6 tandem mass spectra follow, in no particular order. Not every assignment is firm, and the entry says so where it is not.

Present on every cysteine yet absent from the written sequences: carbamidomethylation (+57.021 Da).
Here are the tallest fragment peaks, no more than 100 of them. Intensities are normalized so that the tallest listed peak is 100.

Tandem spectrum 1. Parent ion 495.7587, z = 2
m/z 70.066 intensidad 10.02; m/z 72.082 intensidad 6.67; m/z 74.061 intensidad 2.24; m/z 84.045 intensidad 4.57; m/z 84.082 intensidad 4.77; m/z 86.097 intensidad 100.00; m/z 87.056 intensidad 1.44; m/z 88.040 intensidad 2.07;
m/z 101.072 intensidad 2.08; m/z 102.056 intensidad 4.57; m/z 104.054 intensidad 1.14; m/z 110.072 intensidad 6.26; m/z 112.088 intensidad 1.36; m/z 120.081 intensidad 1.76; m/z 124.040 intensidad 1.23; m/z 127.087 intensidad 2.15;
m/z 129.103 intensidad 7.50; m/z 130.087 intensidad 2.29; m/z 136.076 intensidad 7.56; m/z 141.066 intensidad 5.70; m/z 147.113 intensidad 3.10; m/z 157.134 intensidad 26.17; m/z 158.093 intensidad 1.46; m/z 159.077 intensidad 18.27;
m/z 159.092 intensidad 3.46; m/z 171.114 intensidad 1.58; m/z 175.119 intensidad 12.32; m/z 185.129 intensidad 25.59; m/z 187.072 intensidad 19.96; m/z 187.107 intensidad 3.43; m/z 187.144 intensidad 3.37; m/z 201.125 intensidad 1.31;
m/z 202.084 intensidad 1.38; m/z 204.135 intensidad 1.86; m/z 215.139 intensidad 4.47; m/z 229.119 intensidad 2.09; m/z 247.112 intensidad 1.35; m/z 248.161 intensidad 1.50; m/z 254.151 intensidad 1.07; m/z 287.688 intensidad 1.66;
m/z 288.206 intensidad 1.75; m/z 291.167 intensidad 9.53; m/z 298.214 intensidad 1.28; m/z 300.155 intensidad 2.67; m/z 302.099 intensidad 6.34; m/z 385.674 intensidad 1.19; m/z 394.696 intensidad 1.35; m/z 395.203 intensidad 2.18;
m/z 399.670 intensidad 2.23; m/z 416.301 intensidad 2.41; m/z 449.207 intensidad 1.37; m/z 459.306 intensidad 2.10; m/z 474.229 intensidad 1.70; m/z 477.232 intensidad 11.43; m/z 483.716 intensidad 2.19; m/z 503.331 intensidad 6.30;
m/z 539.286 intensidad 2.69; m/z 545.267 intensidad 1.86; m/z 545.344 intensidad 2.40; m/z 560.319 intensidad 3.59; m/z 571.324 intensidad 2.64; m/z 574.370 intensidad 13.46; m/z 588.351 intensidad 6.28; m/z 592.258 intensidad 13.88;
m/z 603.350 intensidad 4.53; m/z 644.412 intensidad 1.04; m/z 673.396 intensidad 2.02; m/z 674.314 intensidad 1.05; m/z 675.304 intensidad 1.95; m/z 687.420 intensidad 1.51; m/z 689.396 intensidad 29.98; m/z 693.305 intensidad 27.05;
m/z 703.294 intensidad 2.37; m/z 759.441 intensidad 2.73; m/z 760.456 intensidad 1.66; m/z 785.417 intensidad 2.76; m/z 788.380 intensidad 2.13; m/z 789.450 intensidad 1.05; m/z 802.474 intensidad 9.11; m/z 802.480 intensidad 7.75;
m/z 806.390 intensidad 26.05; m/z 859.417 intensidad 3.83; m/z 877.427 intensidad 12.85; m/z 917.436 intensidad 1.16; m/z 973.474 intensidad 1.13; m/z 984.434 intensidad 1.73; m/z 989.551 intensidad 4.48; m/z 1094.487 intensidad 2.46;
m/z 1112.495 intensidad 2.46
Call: LALTDGESGK, weak / LALTDDASGK, very weak
More than one sequence is compatible with the scan.
Ion assignments for the first candidate: 86.097: immonium L/I, 693.305: y7, 157.134: a2, 806.390: y8, 185.129: b2, 187.072: internal GE, 159.077: internal GE-CO, 592.258: y6, 877.427: y9, 477.232: y5, 291.167: y3, 129.103: y1-H2O, 302.099: internal DGE, 84.082: immonium K-NH3, 84.045: immonium E-H2O, 102.056: immonium E, 215.139: internal LT, 859.417: y9-H2O, 187.107: y2-NH3, 187.144: internal LT-CO, 147.113: y1, 130.087: y1-NH3, 74.061: immonium T, 788.380: y8-H2O, 88.040: immonium D, 204.135: y2, 394.696: y8-H2O^2, 298.214: b3

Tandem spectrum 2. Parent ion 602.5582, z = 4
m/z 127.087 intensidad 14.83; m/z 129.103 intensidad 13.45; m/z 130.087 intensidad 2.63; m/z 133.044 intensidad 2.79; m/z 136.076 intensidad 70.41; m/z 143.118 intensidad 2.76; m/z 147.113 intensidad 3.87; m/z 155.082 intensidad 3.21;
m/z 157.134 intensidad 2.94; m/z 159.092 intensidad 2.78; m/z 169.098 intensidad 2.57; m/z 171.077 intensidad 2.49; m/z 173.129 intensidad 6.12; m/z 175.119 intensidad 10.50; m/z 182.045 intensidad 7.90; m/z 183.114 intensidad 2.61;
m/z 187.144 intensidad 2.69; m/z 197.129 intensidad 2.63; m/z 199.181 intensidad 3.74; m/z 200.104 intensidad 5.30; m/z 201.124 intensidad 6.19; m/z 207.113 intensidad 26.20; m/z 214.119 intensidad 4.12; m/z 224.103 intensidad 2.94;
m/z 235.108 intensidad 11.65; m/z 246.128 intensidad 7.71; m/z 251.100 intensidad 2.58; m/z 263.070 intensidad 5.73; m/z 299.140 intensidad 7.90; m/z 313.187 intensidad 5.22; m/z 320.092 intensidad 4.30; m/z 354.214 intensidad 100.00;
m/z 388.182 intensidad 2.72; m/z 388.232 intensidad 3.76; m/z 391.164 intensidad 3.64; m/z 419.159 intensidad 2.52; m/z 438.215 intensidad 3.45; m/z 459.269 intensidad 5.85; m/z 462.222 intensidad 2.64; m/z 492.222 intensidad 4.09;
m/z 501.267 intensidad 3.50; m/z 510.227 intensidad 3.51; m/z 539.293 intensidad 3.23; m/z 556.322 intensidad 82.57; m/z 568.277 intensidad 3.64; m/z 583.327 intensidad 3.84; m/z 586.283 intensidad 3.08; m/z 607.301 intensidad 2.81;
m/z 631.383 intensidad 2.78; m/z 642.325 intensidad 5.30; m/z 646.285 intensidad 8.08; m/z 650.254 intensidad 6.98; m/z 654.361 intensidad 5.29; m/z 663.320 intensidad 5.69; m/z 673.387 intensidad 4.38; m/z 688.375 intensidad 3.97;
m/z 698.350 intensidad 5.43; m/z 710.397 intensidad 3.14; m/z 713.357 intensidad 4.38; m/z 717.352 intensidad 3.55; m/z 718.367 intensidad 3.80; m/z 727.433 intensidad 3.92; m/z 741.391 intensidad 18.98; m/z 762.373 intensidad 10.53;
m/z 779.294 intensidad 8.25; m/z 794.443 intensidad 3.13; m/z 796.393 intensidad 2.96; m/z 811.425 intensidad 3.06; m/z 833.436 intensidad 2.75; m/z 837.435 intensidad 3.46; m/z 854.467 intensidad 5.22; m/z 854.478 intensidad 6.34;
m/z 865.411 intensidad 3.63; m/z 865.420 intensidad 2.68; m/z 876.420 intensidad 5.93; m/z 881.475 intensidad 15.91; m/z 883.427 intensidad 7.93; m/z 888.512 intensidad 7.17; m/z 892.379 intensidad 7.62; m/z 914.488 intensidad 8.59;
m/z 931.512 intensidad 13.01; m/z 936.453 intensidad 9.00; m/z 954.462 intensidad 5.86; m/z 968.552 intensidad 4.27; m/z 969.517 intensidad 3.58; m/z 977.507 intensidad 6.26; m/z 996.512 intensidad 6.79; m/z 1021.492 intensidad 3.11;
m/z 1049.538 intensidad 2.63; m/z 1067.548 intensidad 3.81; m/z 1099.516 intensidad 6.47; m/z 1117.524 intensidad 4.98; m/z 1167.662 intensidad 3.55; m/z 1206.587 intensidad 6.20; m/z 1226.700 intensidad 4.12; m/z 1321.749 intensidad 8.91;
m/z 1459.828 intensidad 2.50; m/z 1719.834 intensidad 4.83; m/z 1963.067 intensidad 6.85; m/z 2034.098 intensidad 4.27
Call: VNGVSELHSNLMVQSLFADFAK isolated at M+1, weak
Ion assignments: 129.103: y1-H2O, 201.124: y2-NH3, 698.350: y6, 214.119: b2, 147.113: y1, 568.277: b6-H2O, 1021.492: b19^2, 586.283: b6, 811.425: y7, 130.087: y1-NH3, 183.114: y3^2

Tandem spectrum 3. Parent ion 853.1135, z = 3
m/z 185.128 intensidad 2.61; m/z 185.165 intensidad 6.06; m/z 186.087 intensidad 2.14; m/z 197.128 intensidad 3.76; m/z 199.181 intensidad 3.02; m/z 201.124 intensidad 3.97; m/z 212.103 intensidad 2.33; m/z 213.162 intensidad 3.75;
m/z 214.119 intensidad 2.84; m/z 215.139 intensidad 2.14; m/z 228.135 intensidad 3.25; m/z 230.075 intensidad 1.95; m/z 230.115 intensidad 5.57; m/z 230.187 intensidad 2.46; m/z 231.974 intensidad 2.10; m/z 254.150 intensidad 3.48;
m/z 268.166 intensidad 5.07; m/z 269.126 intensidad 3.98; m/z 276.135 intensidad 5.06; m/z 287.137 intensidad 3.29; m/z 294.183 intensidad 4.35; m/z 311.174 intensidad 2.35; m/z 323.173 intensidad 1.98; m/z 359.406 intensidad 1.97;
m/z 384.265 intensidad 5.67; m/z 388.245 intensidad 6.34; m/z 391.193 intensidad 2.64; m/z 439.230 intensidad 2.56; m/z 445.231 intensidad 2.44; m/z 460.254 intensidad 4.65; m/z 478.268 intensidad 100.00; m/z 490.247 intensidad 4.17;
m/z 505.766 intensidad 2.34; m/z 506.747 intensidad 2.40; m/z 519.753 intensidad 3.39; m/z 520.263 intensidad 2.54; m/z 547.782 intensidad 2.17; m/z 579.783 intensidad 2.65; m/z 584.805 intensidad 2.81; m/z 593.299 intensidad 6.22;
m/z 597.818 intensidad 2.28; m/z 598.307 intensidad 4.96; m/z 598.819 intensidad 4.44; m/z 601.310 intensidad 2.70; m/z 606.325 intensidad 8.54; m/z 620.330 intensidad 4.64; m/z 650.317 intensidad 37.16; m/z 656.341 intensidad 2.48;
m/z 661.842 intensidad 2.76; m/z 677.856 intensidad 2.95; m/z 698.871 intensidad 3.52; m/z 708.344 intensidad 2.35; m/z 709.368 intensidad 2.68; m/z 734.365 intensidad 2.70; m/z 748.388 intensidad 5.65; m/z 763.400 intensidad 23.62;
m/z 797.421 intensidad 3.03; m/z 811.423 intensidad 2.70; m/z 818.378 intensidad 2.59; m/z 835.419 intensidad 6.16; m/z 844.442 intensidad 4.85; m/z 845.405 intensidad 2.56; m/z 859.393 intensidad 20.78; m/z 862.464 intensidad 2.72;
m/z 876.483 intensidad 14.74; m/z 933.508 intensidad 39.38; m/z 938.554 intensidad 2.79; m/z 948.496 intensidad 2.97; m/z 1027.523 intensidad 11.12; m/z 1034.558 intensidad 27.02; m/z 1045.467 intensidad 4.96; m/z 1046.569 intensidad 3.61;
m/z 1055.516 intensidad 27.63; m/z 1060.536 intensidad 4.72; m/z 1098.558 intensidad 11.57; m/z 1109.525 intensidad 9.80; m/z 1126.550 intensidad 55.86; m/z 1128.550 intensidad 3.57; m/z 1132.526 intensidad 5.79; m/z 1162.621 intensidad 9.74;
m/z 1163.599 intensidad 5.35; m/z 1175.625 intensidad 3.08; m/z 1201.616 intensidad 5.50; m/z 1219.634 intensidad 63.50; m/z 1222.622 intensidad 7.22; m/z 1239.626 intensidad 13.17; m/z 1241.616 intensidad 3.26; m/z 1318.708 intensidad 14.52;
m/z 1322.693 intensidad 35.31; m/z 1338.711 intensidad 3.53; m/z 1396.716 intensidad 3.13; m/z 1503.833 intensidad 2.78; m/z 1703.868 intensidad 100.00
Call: FQM(+15.99)AGHK(+43.01)PVALVGGATGLIGDPSFK, strong
Molecular formula: C115H181N31O33S | Precursor mass error: +1.1 ppm | Protein match: Tyrosine--tRNA ligase (tyrS, A0AB37VG51) | Protein positions: 61-85 | Order not shown by the fragments: F1-Q2, M3-K7, P8-V9, G14-A15, P22-S23, F24-K25
Ion assignments: 478.268: y4, 1219.634: y13, 1126.550: b10, 933.508: y9, 650.317: y6, 1055.516: b9, 1034.558: y10, 763.400: y7, 859.393: b7, 876.483: y8, 1318.708: y14, 1239.626: b11, 1098.558: a10, 1027.523: a9, 1109.525: b10-NH3, 1162.621: y12, 1222.622: b11-NH3, 593.299: y5, 185.165: internal LV-CO, 230.115: internal GAT, 1201.616: y13-H2O, 268.166: internal PVA, 276.135: b2, 460.254: y4-H2O, 620.330: b11^2, 294.183: y2, 197.128: internal PV, 213.162: internal LV, 1338.711: b12, 519.753: b9-NH3^2, 287.137: internal GGAT, 214.119: internal VGG, 601.310: y13-H2O^2, 185.128: internal AL, 212.103: internal GAT-H2O, 186.087: internal GGA

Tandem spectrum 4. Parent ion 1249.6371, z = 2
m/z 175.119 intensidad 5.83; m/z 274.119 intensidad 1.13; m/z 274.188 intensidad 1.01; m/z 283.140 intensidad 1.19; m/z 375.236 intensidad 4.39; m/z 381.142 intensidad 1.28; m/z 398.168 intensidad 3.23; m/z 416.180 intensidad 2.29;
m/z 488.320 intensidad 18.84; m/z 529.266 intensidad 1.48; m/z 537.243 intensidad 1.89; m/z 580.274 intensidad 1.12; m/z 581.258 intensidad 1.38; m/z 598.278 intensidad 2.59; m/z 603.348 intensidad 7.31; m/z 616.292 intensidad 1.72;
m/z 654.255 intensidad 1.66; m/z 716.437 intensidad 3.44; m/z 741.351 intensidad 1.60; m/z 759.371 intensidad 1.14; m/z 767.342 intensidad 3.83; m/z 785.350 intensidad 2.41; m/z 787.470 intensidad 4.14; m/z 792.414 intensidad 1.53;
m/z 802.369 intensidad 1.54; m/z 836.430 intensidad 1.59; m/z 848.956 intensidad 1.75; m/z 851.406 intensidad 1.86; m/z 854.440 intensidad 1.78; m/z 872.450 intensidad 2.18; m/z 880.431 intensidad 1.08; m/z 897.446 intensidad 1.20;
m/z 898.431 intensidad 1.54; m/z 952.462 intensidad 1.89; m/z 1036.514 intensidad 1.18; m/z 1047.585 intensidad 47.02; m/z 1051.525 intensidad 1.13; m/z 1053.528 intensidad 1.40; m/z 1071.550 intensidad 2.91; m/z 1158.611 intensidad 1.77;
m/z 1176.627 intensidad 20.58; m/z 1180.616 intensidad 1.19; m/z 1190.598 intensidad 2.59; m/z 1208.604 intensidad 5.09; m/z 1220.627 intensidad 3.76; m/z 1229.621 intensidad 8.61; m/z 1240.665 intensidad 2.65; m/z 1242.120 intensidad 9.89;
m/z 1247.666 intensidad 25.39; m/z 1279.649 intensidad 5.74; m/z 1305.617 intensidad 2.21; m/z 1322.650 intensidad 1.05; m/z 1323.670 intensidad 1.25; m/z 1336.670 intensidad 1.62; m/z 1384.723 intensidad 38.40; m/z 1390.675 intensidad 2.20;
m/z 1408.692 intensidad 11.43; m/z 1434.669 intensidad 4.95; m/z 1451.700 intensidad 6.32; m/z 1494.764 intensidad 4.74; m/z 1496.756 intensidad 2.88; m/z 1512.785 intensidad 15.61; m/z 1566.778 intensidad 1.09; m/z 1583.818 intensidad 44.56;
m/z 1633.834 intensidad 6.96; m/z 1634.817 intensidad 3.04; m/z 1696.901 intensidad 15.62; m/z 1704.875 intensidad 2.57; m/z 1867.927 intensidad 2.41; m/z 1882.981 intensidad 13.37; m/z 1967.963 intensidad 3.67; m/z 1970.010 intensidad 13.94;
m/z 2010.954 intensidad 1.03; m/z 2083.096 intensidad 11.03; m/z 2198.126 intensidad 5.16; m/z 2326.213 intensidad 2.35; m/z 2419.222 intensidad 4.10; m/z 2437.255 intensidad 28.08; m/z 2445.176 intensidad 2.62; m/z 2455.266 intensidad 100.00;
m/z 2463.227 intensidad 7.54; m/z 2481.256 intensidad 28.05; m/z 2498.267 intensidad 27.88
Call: EK(+43.01)DLSWIAQHAEPYAIDITVR, strong / (+43.01)-EKDLSWIAQHAEPYAIDITVR, very weak
The peaks do not settle the modification site.
Molecular formula: C112H172N30O35 | Precursor mass error: -0.2 ppm | Protein match: Aminomethyltransferase (gcvT, A0A7H8UD91) | Protein positions: 119-139 | Order not shown by the fragments: E1-K2, P13-Y14
Ion assignments for the first candidate: 1047.585: y9, 1583.818: y14, 1384.723: y12, 2498.267: parent, 1247.666: y11, 1176.627: y10, 488.320: y4, 1696.901: y15, 1512.785: y13, 1970.010: y17, 1882.981: y16, 2083.096: y18, 603.348: y5, 1451.700: b12, 175.119: y1, 2198.126: y19, 1434.669: b12-NH3, 1494.764: y13-H2O, 375.236: y3, 787.470: y7, 716.437: y6, 398.168: b3-H2O, 598.278: b5-H2O, 785.350: b6-NH3, 416.180: b3, 1305.617: b11-NH3, 1158.611: y10-H2O, 848.956: y15^2, 616.292: b5, 898.431: b7-NH3, 802.369: b6, 792.414: y14^2, 529.266: b4, 1053.528: b18-H2O^2, 897.446: b7-H2O, 283.140: b2-H2O, 274.119: internal SW, 1322.650: b11, 2010.954: b17, 274.188: y2

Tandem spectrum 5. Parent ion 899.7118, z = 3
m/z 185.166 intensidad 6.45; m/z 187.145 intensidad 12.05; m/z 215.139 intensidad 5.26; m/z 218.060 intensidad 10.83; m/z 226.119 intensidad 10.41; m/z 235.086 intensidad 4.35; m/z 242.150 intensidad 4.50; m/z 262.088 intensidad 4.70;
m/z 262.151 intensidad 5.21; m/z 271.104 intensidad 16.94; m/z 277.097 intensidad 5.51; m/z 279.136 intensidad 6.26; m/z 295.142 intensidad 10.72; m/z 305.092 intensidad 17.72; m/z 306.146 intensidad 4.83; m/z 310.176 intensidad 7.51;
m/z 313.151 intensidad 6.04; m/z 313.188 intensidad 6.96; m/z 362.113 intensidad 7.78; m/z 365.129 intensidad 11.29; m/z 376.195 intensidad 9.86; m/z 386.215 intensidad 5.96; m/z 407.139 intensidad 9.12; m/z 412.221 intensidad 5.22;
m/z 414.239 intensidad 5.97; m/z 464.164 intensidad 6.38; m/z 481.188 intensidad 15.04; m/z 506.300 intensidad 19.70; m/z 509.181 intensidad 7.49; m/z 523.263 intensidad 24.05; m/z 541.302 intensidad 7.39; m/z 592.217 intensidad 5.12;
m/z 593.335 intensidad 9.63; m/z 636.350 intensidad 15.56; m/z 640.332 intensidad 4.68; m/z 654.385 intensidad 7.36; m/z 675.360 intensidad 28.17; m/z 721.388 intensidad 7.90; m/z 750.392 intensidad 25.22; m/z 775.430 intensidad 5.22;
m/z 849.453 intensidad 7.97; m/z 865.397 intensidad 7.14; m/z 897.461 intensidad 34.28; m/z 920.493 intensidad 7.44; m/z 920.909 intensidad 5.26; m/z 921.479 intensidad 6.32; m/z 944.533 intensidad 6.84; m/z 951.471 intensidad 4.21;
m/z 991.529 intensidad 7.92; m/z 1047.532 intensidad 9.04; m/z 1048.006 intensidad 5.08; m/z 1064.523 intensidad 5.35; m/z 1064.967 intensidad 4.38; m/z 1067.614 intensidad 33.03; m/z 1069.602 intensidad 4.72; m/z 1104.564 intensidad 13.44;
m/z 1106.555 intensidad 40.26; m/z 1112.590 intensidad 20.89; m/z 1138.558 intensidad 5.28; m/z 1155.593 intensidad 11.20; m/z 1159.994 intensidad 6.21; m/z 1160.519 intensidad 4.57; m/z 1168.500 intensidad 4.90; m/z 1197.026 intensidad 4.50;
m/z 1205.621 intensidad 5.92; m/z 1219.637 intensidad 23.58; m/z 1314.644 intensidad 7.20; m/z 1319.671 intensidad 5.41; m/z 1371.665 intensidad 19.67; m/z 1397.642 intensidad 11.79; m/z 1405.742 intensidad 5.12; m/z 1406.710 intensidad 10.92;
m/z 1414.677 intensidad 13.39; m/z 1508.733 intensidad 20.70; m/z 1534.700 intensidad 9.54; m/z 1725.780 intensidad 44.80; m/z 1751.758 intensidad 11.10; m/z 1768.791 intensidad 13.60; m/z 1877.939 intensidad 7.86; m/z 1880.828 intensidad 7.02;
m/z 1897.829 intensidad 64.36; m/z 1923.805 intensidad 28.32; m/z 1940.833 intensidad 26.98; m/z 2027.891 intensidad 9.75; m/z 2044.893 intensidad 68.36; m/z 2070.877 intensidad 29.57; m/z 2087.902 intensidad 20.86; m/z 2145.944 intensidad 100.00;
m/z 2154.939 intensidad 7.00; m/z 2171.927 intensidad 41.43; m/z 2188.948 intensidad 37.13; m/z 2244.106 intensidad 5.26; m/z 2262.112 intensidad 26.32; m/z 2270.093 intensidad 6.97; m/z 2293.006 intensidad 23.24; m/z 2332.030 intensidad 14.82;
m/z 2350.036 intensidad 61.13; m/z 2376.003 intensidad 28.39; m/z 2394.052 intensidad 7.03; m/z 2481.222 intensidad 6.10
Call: no confident match

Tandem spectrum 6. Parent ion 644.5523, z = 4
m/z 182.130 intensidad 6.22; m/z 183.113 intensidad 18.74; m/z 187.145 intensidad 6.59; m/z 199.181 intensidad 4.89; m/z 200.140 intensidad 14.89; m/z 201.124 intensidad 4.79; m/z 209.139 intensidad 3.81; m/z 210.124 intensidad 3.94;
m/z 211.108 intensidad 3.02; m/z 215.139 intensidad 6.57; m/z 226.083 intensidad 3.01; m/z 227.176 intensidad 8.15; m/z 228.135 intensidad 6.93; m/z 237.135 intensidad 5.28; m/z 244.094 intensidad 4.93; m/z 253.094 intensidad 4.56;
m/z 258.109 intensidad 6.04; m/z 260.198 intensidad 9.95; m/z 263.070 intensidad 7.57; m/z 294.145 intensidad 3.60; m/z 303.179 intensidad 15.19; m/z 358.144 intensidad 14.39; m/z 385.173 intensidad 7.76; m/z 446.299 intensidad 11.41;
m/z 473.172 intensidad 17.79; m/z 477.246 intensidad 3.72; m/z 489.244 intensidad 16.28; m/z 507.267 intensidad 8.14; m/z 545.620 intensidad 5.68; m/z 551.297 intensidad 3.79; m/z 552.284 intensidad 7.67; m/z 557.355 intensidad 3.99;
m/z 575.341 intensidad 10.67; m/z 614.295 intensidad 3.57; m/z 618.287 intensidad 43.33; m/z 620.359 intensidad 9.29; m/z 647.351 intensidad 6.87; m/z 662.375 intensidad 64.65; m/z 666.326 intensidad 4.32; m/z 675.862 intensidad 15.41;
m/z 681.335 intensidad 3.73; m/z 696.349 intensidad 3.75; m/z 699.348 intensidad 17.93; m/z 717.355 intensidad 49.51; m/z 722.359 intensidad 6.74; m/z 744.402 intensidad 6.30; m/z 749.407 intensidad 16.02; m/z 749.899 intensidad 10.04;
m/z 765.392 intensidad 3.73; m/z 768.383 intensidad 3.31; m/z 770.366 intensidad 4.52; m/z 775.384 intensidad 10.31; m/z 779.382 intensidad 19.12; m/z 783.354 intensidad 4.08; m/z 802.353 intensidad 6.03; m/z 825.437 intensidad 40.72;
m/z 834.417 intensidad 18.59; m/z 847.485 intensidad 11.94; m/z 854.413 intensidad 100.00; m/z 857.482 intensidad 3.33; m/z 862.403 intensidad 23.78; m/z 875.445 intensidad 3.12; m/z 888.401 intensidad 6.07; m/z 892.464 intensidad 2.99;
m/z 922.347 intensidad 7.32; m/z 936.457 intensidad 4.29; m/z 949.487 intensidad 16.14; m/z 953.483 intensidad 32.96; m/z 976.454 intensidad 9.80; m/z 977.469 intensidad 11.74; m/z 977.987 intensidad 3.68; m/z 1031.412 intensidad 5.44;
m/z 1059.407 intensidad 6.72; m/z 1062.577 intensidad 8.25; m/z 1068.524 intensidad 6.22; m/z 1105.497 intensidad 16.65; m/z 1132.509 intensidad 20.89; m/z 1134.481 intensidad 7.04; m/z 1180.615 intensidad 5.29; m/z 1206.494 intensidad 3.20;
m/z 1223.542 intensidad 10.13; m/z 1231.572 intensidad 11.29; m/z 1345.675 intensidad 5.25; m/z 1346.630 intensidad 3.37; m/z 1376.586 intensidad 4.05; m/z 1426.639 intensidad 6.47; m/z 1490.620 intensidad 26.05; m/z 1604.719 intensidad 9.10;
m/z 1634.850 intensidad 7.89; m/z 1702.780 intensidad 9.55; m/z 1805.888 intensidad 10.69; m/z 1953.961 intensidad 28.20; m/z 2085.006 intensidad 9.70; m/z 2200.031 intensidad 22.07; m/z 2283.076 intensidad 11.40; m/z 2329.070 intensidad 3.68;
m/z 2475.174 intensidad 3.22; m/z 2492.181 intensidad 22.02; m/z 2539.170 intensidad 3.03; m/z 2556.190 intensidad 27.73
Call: QVM(+15.99)DMFGDHFGLNIVHVEGEQR isolated at M+1, very strong
Molecular formula: C111H168N32O35S2 | Protein match: GMP synthase [glutamine-hydrolyzing] (guaA, A0A411IPQ4) | Protein positions: 272-293 | Order not shown by the fragments: Q1-V2, F6-G7, H9-F10, N13-I14, G19-E20, Q21-R22
Ion assignments: 854.413: y7, 717.355: y6, 618.287: y5, 953.483: y8, 1953.961: y17, 1490.620: b13-H2O, 2200.031: y19, 699.348: y6-H2O, 473.172: b4-NH3, 489.244: y4, 675.862: y12^2, 303.179: y2, 200.140: a2, 358.144: b3-NH3, 2283.076: y20-CH4SO, 2085.006: y18, 1702.780: b15-H2O, 1634.850: y14, 263.070: internal M(+15.99)D, 922.347: b8-H2O, 228.135: b2, 647.351: y11^2, 1059.407: b9-H2O, 258.109: internal EQ, 802.353: b14-H2O^2, 545.620: y14^3, 1180.615: y10, 237.135: internal VH, 253.094: internal DH, 936.457: y8-NH3, 1376.586: b12-H2O, 210.124: b2-H2O, 209.139: internal VH-CO, 477.246: y8^2, 2329.070: y20-H2O, 875.445: y15^2, 211.108: b2-NH3

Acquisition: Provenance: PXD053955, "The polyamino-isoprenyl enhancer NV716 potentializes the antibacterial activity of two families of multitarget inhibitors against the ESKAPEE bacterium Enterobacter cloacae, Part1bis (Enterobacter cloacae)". Derived from Enterobacter cloacae. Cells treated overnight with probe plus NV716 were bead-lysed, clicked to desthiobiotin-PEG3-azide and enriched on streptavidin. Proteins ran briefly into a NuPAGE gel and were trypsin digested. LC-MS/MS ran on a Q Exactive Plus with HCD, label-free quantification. Cleavage enzyme: trypsin. Recorded on Q Exactive Plus. Note that fragments of known charge are reported as if singly charged.